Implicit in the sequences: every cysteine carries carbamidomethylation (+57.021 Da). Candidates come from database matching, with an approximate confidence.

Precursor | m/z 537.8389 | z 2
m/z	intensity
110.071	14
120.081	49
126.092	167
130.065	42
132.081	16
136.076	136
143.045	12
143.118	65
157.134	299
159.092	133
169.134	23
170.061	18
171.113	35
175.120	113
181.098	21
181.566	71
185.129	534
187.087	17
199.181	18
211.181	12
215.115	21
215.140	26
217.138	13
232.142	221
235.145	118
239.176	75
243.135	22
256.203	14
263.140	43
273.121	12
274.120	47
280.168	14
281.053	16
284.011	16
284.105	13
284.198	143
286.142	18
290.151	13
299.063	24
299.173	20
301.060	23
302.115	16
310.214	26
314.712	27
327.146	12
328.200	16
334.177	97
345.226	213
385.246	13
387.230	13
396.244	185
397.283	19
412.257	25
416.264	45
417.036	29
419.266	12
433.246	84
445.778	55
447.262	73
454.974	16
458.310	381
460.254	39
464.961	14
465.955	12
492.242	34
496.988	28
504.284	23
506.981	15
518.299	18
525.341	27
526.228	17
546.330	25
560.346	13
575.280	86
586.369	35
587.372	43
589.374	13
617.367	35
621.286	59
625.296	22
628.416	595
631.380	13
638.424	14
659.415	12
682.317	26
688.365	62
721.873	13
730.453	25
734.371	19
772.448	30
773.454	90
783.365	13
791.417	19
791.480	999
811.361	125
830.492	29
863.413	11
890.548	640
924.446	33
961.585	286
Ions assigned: 126.092 Imm-K(ac)-NH3; 136.076 Imm-Y; 143.118 Imm-K(ac); 157.134 a2; 171.113 internal AV; 175.120 y1; 185.129 b2; 215.115 y2-NH3; 232.142 y2; 235.145 internal VY-CO; 256.203 a3; 263.140 internal VY; 284.198 b3; 314.712 y5^2; 328.200 y3-NH3; 334.177 internal YK(ac); 345.226 y3; 396.244 y6^2; 397.283 internal K(ac)LI; 419.266 a4; 433.246 internal VYK(ac); 445.778 y7^2; 447.262 b4; 458.310 y4; 504.284 internal AVYK(ac); 546.330 internal VYK(ac)L; 560.346 internal YK(ac)LI; 589.374 a5; 617.367 b5; 628.416 y5; 730.453 b6; 791.480 y6; 890.548 y7; 961.585 y8
First choice: LAVYK(ac)LIGR (0.99)
Mods: acetylation on K5 | Chemical formula: C51H87N13O12 | Explained intensity: 75% | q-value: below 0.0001 | Protein match: Nucleoporin NIC96 (NIC96, P34077) | Organism: Saccharomyces cerevisiae | Measured neutral mass: 1073.663 Da | Residues whose order the peaks leave open: none

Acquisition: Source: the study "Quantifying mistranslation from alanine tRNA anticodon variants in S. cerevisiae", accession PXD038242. The sample under study is from Saccharomyces cerevisiae. Sample conditions: material: cells; medium: medium lacking leucine and uracil. Enzymatic digestion was performed using trypsin. Data were collected with HCD fragmentation on Orbitrap Eclipse.